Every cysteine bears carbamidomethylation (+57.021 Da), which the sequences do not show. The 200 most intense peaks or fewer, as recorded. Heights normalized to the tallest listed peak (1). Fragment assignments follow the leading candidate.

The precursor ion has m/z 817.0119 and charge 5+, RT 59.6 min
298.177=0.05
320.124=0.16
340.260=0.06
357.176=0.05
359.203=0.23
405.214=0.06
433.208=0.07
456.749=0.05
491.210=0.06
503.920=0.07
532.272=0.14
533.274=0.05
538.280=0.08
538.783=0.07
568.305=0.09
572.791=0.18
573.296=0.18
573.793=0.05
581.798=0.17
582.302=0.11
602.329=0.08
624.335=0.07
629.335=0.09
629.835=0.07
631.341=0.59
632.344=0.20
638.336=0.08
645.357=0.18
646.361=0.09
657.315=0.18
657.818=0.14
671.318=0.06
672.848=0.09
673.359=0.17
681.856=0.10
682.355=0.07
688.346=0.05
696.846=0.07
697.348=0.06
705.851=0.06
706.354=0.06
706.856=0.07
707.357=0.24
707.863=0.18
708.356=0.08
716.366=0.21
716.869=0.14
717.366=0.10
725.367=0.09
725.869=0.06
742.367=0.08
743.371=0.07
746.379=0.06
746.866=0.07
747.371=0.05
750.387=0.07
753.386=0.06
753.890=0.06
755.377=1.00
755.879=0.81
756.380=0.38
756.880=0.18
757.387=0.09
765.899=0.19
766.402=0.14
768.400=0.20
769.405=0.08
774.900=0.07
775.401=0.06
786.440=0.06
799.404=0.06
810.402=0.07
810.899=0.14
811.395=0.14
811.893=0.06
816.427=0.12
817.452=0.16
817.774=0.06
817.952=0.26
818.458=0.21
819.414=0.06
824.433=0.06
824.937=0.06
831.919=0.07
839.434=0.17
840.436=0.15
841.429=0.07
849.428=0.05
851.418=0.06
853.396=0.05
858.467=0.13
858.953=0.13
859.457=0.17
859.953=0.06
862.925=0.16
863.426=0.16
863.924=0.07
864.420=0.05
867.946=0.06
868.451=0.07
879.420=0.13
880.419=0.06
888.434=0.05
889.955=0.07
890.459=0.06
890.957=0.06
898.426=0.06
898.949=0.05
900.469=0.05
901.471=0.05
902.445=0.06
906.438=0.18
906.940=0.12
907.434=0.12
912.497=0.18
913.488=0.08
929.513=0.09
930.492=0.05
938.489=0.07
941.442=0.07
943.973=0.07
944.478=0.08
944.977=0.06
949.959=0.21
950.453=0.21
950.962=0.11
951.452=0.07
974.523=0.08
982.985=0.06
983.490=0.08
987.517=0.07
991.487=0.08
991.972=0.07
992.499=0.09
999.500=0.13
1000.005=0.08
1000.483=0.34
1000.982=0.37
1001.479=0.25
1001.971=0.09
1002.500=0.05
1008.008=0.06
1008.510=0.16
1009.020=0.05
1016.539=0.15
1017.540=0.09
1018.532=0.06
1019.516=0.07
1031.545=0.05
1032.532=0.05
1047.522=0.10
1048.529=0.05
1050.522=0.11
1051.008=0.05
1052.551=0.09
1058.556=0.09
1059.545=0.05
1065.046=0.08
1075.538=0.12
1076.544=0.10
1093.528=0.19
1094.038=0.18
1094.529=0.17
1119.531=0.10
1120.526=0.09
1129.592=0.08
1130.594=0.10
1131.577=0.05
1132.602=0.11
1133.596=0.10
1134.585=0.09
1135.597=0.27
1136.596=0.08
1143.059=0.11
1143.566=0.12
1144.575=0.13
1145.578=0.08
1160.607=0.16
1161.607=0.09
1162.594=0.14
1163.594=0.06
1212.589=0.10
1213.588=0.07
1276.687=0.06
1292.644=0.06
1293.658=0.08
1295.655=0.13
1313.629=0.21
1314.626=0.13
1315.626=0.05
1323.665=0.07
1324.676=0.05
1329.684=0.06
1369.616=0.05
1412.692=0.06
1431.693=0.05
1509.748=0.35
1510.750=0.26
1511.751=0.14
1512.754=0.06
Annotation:
- y14^2+, 755.377
- y14^2+ 13C, 755.879
- y6, 631.341
- y14^2+ 13C2, 756.380
- y19^2+ 13C, 1000.982
- y14, 1509.748
- y19^2+, 1000.483
- b22^2+, 1135.597
- y14 13C, 1510.750
- y19^2+ 13C2, 1001.479
- y18^2+, 949.959
- y18^2+ 13C, 950.453
- y12, 1313.629
- y6 13C, 632.344
- y7, 768.400
- y21^2+, 1093.528
- y14^2+ 13C3, 756.880
- y21^2+ 13C, 1094.038
- y12^2+, 657.315
- y17^2+, 906.438
- y8, 839.434
- b11, 1160.607
- y16^2+ 13C, 863.426
- y16^2+, 862.925
- y8 13C, 840.436
- b5, 532.272
- y14 13C2, 1511.751
- y12^2+ 13C, 657.818
- y15-NH3^2+ 13C, 811.395
- y15-NH3^2+, 810.899
- y12 13C, 1314.626
- y22^2+ 13C, 1143.566
- y17^2+ 13C2, 907.434
- y17^2+ 13C, 906.940
- y18^2+ 13C2, 950.962
- y22^2+, 1143.059
- y11, 1212.589
- b10, 1047.522
- y10, 1052.551
- b11 13C, 1161.607
- y19-H2O^2+, 991.487
- y7 13C, 769.405
- y18-NH3^2+, 941.442
- y19-NH3^2+, 991.972
- b17-H2O^2+, 889.955
- b13-H2O^2+, 696.846
- y16^2+ 13C2, 863.924
- y13^2+, 706.856
- y15-H2O^2+, 810.402
- y14^3+, 503.920
- b12, 1323.665
- y14-NH3^2+, 746.866
- y11 13C, 1213.588
- b4, 433.208
- y7-H2O, 750.387
- y15-NH3^2+ 13C2, 811.893
- b17-H2O^2+ 13C, 890.459
- b7-NH3, 799.404
- b17-H2O^2+ 13C2, 890.957
- y14 13C3, 1512.754
- b13^2+ 13C, 706.354
- b14-H2O^2+, 753.386
- y13, 1412.692
- y14-H2O^2+, 746.379
- b13^2+, 705.851
- internal PVTCNV, 671.318
- b13-H2O^2+ 13C, 697.348
- y15^2+, 819.414
- b14-H2O^2+ 13C, 753.890
- a4, 405.214
- b10 13C, 1048.529
- b12 13C, 1324.676
- y14-NH3^2+ 13C, 747.371
- internal PVT, 298.177
- b16^2+, 849.428
- y12 13C2, 1315.626
- y16^2+ 13C3, 864.420
- b17^2+, 898.949
- b5 13C, 533.274
- b20-H2O^2+, 1032.532
Suggested sequence: TFPSVRQSSGLYSLSSVVSVTSSSQPVTCNVAHPATNTK
Match confidence: secure, 99%
Modified residues: only the fixed ones; Formula: C174H282N50O61S; Calculated monoisotopic mass: 4080.0222 Da; Precursor mass error: +0.2 ppm; Matched intensity: 50%; Cleavages seen: 22 of 38; Residues the ladder does not order: T1-S4, R6-G10, L14-S16, S19-V20, N30-V31, P34-K39

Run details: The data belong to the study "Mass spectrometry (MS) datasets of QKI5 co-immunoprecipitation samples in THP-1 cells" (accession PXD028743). The sample analysed here came from Homo sapiens. Nuclei isolated by subcellular fractionation, lysed in RIPA buffer, immunoprecipitated with anti-QKI5 or IgG plus protein A beads; eluates run on SDS-PAGE, bands excised, in-gel trypsin digestion, desalting; LC-MS/MS on Q Exactive. Experimental condition: strain: THP-1; material: nuclear lysate; treatment: anti-QKI5 immunoprecipitation. Protease used: trypsin. Precursors were fragmented using HCD; instrument: Q Exactive.